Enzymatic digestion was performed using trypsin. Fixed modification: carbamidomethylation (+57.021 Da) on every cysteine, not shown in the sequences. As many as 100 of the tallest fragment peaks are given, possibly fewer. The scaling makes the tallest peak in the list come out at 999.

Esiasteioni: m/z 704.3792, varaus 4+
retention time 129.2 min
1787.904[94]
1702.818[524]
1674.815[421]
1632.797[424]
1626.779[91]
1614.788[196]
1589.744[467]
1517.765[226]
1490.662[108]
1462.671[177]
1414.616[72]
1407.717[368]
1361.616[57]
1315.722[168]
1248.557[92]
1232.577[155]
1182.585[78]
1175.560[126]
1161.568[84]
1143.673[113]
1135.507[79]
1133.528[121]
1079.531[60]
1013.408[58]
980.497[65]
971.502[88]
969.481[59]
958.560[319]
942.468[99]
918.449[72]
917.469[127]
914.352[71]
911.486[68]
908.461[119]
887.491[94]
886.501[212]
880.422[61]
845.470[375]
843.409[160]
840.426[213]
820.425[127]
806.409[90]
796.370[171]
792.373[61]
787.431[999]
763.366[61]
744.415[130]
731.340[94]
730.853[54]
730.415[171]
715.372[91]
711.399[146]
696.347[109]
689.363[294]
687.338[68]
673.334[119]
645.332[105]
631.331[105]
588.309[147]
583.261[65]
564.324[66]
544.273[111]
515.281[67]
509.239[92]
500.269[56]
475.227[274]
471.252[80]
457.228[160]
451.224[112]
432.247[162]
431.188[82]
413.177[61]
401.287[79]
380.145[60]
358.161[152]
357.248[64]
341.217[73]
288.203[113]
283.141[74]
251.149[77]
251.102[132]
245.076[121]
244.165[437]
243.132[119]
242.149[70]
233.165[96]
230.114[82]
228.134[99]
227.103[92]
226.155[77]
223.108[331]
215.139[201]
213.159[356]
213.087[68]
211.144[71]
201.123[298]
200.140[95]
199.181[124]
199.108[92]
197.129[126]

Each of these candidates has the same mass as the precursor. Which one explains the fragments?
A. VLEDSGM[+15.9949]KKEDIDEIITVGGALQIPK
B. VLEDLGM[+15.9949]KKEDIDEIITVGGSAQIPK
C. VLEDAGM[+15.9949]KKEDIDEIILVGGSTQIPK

Pick C, VLEDAGM[+15.9949]KKEDIDEIILVGGSTQIPK. b and y ions matched to peaks: 5 for A, 4 for B and 13 for C.

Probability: 0.90
Interpreted peaks: y2 +PK 244.17; y3 +I 357.25; y7 730.42; y8 +G 787.43; y9 +V 886.50; b2 +VL 213.16; b4 +ED 457.23; b11 1232.58; b12++ +I 673.33; b13++ +D 730.85; b14 +E 1589.74; b15 +I 1702.82; b16++ +I 908.46; y2-H2O 226.16; b9-NH3 971.50; b15-NH3++ 843.41; a15 1674.82; int. LED 358.16